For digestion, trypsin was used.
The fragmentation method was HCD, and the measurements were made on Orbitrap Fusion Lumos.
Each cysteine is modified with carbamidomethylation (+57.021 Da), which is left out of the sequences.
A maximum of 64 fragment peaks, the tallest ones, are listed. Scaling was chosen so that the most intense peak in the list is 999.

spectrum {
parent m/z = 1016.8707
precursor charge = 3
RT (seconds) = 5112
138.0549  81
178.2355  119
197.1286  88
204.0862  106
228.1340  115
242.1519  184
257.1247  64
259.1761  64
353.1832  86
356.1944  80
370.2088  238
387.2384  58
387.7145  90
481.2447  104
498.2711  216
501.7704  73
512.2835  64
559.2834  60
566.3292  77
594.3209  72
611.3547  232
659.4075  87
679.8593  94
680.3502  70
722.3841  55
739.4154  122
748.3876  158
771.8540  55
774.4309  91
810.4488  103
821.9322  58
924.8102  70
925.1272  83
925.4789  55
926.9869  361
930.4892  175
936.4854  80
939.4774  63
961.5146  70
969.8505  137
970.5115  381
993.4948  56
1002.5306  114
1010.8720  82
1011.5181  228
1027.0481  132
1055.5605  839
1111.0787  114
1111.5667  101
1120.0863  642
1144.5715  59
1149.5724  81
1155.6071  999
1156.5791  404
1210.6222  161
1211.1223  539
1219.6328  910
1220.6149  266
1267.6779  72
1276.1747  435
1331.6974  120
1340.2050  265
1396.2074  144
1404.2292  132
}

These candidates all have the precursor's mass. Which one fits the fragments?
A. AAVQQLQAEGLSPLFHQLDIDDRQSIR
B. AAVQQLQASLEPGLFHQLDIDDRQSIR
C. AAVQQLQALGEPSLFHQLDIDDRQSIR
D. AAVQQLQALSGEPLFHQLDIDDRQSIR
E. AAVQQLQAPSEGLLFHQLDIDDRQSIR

Final answer: A, AAVQQLQAEGLSPLFHQLDIDDRQSIR.

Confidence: confident, 99%
Ions assigned: 1155.6071 y20++; 1219.6328 y21++; 1055.5605 y18++; 1120.0863 y19++; 1211.1223 y21-NH3++; 1276.1747 y22++; 970.5115 y16++; 926.9869 y15++; 1340.2050 y23++; 370.2088 b4; 611.3547 b6; 498.2711 b5; 242.1519 b3; 1210.6222 y21-H2O++; 748.3876 y12++; 1027.0481 y17++; 1404.2292 y24++; 739.4154 b7; 1331.6974 y23-NH3++; 228.1340 int(VQ); 1002.5306 y8; 1111.0787 y19-H2O++; 481.2447 b5-NH3; 810.4488 b8; 1111.5667 y19-NH3++; 679.8593 y11++; 774.4309 y6; 387.7145 y6++; 659.4075 y5; 353.1832 b4-NH3; 1010.8720 prec-H2O+++; 356.1944 int(VQQ); 936.4854 y24+++; 501.7704 y8++; 1267.6779 y22-NH3++; 594.3209 b6-NH3; 961.5146 y16-H2O++; 257.1247 int(QQ); 939.4774 b9; 559.2834 y9++; 821.9322 y13++; 722.3841 b7-NH3